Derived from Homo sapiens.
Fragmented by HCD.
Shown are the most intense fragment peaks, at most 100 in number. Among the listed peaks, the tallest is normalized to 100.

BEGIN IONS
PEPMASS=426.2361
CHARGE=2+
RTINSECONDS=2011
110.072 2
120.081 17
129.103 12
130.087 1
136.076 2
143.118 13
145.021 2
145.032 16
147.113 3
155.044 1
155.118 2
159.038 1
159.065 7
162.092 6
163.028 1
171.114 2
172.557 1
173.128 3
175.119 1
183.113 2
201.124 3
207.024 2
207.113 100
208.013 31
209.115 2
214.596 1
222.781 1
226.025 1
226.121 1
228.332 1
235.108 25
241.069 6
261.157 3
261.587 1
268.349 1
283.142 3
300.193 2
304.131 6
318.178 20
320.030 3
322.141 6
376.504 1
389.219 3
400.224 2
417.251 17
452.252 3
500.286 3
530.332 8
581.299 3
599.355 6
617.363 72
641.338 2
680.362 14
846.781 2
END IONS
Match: SFSLVGNK
Chance of being right: 0.99
Calculated monoisotopic mass: 850.4549 Da; Precursor mass error: +3.3 ppm; Explained intensity: 68%; Neutral mass: 850.458 Da
Fragment assignments: y1 (147.113), y2 (261.157), y3 (318.178), y4 (417.251), y5 (530.332), y6 (617.363), b2 (235.108), b3 (322.141), y1-H2O (129.103), y1-NH3 (130.087), y4-NH3 (400.224), y6-H2O (599.355), b3-H2O (304.131), a2 (207.113), internal-SL-CO (173.128), internal-SL-H2O (183.113), internal-SL (201.124), internal-SLV (300.193), immonium F (120.081)